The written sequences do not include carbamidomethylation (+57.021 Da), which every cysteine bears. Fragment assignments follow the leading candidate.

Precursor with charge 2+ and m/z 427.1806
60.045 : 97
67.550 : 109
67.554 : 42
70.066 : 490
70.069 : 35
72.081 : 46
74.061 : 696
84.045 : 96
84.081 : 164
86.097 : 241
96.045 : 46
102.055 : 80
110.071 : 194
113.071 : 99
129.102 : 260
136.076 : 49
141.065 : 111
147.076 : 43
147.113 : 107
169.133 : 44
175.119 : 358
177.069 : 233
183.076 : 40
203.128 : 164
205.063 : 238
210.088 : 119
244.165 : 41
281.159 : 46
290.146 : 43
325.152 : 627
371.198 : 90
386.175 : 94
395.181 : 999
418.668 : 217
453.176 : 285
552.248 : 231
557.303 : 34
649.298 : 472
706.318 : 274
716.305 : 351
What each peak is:
mz,ion
175.119,y1
290.146,y2
453.176,y3
552.248,y4
649.298,y5
325.152,y5^2+
706.318,y6
205.063,b2
141.065,b2-CH4SO
177.069,a2
395.181,precursor-CH4SO^2+
418.668,precursor-NH3^2+
70.066,imm. P
72.081,imm. V
Best candidate: M[+15.9949]GPVM[+31.9898]DR
ID confidence: fairly high, 90%
Modifications: oxidation on M1 and dioxidation on M5
Monoisotopic mass: 852.3470 Da
Backbone bonds with an ion: 6 of 6
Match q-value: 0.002

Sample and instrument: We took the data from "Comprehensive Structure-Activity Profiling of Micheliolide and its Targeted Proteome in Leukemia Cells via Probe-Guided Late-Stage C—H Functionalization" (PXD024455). The sample comes from Homo sapiens. Conditions of this sample: strain: M9-ENL1; material: cell lysate; extract: neutravidin pull-down with biotinylated micheliolide probe. The protein sample was treated with trypsin for digestion. MS/MS on Q Exactive Plus, fragmentation by HCD.